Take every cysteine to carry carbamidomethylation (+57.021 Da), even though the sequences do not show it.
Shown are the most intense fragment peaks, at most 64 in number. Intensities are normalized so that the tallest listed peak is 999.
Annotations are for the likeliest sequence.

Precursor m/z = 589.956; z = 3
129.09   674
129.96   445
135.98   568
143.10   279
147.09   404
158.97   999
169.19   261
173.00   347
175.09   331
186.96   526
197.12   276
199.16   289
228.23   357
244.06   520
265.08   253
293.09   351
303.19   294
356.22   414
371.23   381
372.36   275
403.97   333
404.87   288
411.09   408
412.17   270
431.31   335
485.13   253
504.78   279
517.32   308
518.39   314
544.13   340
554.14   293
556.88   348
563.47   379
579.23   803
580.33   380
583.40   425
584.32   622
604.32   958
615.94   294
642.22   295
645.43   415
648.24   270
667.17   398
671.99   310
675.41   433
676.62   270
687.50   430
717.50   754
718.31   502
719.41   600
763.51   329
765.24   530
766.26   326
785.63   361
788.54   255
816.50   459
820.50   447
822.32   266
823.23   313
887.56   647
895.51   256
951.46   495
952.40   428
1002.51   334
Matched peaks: none made
Candidate: not identified
Observed mass: 1766.846 Da

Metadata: The sample is from Homo sapiens. Sample details: strain: HEK293T; material: cells; treatment: biotin; extract: streptavidin pull-down of biotinylated proteins. Protein cleavage by trypsin. Precursors were fragmented using HCD; instrument: Orbitrap Fusion. The fragment scans are low resolution (about ±0.5 m/z).